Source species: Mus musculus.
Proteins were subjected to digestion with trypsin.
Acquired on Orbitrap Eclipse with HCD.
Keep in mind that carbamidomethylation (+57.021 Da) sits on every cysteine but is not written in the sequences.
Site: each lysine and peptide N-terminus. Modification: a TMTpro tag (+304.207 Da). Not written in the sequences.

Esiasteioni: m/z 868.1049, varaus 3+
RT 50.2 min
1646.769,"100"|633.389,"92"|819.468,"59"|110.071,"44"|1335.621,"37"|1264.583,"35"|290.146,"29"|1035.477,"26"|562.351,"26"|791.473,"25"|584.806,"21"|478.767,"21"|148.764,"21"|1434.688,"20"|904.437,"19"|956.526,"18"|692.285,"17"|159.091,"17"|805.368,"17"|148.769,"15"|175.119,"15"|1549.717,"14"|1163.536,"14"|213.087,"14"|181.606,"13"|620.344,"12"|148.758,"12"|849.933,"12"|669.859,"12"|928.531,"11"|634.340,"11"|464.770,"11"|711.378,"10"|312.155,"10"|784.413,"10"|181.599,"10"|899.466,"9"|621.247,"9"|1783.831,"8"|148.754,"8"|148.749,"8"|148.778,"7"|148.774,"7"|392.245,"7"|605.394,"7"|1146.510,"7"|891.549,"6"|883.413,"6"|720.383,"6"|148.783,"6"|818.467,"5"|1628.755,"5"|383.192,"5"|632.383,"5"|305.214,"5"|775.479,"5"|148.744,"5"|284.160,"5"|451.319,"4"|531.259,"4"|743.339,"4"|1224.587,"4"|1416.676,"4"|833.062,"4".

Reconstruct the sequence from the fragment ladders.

The 3+ precursor ion, m/z 868.1049, has neutral mass 2601.293 Da.

y-ion ladder, read starting at the C-terminus, from H2O plus a proton (19.018):
y1 175.119: +156.101 = R
y2 290.146: +115.027 = D
y 621.247: +331.101 = an open gap
y 692.285: +71.038 = A
y 805.368: +113.083 = L/I
y 904.437: +99.069 = V
y 1035.477: +131.040 = M
y 1163.536: +128.059 = Q
y 1264.583: +101.047 = T
y 1335.621: +71.038 = A
y 1434.688: +99.067 = V
y 1549.717: +115.029 = D
y 1646.769: +97.052 = P
y 1783.831: +137.062 = H
Delta (MH+ - last y): 818.47 = an open gap

Series: b; read from: N-terminus; start: a proton (1.007):
b1 392.245: +391.238 = S with the terminal +304.21
b3 562.351: +170.106 = a gap that may be A + V, or G + L/I (this step gives no order)
b4 633.389: +71.038 = A
b5 819.468: +186.079 = W
b6 956.526: +137.058 = H

From these steps alone: S[170.106]AWHPDVATQMVLA[331.101]DR. L is written for L/I.

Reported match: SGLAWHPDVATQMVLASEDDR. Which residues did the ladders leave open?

GL weighs 170.106, for the gap of 170.106.
SED weighs 331.102, for the gap of 331.101.
Peptide mass: 2601.282 Da (calculated).

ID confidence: secure
Peak annotations: 110.071 imm. H, 159.091 imm. W, 175.119 y1, 213.087 int. PD, 290.146 y2, 305.214 whole tag, 312.155 int. PDV, 383.192 int. PDVA, 392.245 b1, 478.767 b6++, 562.351 b3, 584.806 b8++, 605.394 a4, 621.247 y5, 633.389 b4, 634.340 b9++, 669.859 b10++, 692.285 y6, 711.378 b11-H2O++, 720.383 b11++, 784.413 b12++, 791.473 a5, 805.368 y7, 819.468 b5, 849.933 b13++, 883.413 y16-H2O++, 899.466 b14++, 904.437 y8, 928.531 a6, 956.526 b6, 1035.477 y9, 1146.510 y10-NH3, 1163.536 y10, 1264.583 y11, 1335.621 y12, 1416.676 y13-H2O, 1434.688 y13, 1549.717 y14, 1628.755 y15-H2O, 1646.769 y15, 1783.831 y16